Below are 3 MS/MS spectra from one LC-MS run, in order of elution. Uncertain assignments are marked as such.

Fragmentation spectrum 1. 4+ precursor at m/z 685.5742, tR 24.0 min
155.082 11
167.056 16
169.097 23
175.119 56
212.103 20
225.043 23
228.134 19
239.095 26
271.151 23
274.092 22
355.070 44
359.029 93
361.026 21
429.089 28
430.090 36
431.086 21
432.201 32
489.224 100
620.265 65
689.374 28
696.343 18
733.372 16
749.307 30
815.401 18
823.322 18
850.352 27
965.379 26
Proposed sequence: unidentified

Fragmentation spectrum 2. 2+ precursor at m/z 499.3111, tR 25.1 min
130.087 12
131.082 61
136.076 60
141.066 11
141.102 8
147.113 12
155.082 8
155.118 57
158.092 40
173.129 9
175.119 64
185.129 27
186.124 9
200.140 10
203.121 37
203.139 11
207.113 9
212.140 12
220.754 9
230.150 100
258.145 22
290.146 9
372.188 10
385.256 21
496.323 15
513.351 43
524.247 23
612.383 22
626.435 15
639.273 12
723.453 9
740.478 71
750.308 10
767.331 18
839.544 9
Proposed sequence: KENLPKLR 75%; else something unlisted 25%
Interpreted peaks: 230.15 a2, 740.48 y6, 175.12 y1, 513.35 y4, 158.09 y1-NH3, 258.15 b2, 496.32 y4-NH3, 626.44 y5, 372.19 b3, 723.45 y6-NH3

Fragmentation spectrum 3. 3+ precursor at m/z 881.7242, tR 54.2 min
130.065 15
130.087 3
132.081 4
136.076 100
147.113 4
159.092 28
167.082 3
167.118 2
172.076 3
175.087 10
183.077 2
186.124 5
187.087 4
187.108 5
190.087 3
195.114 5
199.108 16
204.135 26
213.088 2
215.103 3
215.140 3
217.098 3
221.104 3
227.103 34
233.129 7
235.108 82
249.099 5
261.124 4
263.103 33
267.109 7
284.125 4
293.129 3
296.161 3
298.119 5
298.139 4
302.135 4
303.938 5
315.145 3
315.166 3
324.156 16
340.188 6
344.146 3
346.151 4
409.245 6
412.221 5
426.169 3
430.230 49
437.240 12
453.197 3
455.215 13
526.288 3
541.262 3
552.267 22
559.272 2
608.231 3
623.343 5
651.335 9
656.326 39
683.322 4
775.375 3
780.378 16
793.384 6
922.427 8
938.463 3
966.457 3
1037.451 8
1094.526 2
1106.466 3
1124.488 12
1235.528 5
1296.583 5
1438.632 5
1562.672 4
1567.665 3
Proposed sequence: unassigned

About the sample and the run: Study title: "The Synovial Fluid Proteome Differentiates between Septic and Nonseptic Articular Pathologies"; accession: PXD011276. In terms of species, the sample is from Equus caballus. Synovial fluid treated with hyaluronidase, low-abundance proteins enriched with ProteoMiner beads, on-bead trypsin digestion with RapiGest; nano-LC C18 2 h gradient, Q Exactive HF positive DDA top12 HCD; Progenesis QI label-free quantification. Recorded for this sample: material: synovial fluid; health: osteochondrosis; extract: ProteoMiner low-abundance protein enrichment, on-bead tryptic digest. The proteins underwent trypsin digestion.